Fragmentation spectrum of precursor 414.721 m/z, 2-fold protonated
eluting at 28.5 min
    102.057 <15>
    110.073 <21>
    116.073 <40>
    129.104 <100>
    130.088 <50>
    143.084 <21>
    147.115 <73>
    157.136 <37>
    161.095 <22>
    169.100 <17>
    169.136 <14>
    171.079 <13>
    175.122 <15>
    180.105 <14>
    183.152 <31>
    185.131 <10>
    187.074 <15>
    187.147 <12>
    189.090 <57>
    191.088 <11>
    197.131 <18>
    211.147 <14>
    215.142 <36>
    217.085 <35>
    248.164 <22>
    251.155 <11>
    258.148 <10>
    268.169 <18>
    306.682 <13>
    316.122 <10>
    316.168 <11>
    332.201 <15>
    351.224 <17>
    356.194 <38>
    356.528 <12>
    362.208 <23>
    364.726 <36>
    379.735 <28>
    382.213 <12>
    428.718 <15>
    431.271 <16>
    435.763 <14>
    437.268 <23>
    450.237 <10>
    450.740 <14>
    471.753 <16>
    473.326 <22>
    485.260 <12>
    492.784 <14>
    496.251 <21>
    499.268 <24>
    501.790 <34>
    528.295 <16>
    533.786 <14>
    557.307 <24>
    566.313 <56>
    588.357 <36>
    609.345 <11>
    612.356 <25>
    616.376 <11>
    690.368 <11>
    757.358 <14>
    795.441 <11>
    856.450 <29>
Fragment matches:
147.115 y1+
362.208 y3+
499.268 y4+
612.356 y5+
306.682 y5++
217.085 b2+
129.104 y1-H2O+
130.088 y1-NH3+
189.090 a2+
102.057 immonium E
110.073 immonium H
Best hit: SELHTNK 0.90
Modifications: none
Chemical formula: C34H57N11O13
Calculated mass: 827.4137 Da
Matched intensity: 30%
Measured neutral mass: 827.427 Da
Peptide ends: one end was not made by the enzyme

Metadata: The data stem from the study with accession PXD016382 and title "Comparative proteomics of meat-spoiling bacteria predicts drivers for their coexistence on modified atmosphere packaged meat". Sample details: material: bacterial cells; medium: meat simulation medium; time: exponential growth phase. Cleavage enzyme: trypsin. Spectra from Q Exactive HF-X, fragmentation method HCD.